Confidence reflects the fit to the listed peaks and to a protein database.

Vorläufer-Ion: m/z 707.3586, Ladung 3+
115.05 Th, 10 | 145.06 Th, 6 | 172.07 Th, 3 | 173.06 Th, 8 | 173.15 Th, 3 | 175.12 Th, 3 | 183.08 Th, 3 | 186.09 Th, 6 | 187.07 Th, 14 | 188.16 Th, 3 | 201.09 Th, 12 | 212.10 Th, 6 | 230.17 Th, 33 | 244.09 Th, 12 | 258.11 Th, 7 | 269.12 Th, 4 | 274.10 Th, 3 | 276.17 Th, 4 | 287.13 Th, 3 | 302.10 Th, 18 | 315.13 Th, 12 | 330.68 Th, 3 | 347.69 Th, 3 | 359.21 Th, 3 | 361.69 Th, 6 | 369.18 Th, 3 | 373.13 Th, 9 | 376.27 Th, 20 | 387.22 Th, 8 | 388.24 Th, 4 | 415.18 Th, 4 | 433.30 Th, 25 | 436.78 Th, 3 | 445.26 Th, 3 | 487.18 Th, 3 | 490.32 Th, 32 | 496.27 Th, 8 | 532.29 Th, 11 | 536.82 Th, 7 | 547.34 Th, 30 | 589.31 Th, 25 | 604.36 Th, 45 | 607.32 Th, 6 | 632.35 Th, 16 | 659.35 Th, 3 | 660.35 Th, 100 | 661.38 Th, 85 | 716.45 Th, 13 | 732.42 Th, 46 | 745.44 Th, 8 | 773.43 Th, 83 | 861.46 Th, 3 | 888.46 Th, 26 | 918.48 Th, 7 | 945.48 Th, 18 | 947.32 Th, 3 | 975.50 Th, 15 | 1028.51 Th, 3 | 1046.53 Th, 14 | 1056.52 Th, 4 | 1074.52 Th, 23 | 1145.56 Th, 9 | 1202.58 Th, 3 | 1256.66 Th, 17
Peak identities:
376.27: y1
433.30: y2
490.32: y3
547.34: y4
604.36: y5
661.38: y6
732.42: y7
861.46: y8
918.48: y9
975.50: y10
1046.53: y11
388.24: b2
445.26: b3
532.29: b4
589.31: b5
660.35: b6
773.43: b7
888.46: b8
945.48: b9
1074.52: b10
1145.56: b11
1202.58: b12
1056.52: b10-18
632.35: a6
745.44: a7
115.05: int. GG
145.06: int. GS
172.07: int. GGG
173.06: int. DG
183.08: int. EA-18
186.09: int. AGG
187.07: int. GE
201.09: int. EA
244.09: int. GGE
258.11: int. GEA
302.10: int. DGE
315.13: int. GEAG
373.13: int. DGEA
415.18: int. LDGE
230.17: cleaved tag
Ranked matches:
- (+229.16)-SAGSGALDGEAGGEAGGGGGK(+229.16) - 99%
Modified residues: a TMT 6/10/11-plex tag on the N-terminus and a TMT 6/10/11-plex tag on K21
Precursor error: -0.4 ppm
Explained intensity: 87%
Bond coverage: 19 of 20
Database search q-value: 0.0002
From protein: Uncharacterized protein (CHLRE_14g630200v5, A0A2K3CYM6)
Residues: 156-176
Species: Chlamydomonas reinhardtii
Order taken from the database: S1-A2

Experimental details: Sample source (organism): Chlamydomonas reinhardtii. Sample details: method: TMT 6-plex, Q Exactive Plus. The enzyme used for digestion was trypsin. Fragmentation method: HCD.